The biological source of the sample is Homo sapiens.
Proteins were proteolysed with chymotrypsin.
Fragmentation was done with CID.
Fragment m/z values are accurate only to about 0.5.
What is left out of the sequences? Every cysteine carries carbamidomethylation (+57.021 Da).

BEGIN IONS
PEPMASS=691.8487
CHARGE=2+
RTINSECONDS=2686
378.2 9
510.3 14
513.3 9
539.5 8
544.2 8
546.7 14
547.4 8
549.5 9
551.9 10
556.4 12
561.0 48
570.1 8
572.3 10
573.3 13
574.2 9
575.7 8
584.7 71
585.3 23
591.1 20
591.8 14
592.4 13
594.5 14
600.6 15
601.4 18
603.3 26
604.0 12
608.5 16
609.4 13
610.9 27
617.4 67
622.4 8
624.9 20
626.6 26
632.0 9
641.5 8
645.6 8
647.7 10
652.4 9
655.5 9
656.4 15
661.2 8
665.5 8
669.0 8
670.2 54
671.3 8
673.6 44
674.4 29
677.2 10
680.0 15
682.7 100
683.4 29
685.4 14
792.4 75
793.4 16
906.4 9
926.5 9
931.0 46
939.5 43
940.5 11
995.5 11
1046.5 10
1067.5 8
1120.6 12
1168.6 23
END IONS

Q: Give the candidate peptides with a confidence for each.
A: TITQFPTHGHIM
Confidence in the match: very high, 99%
Not ruled out: nothing close

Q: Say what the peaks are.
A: b10++ 561.0, b5-H2O+ 573.3, y10++ 584.7, b11++ 617.4, y11++ 641.5, prec-H2O++ 682.7, y7+ 792.4, y7+ 13C 793.4, b8+ 926.5, y8+ 939.5, y8+ 13C 940.5, y9+ 1067.5, b10+ 1120.6, y10+ 1168.6

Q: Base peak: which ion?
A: m/z 682.7 corresponds to prec-H2O++, i.e. the whole peptide after loss of water.

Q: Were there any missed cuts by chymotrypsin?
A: Missed cleavages: none.

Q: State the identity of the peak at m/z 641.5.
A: For m/z 641.5, the assignment is y11++: the last 11 residues (ITQFPTHGHIM), charge 2+.

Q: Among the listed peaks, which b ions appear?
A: b8, b10 and b11.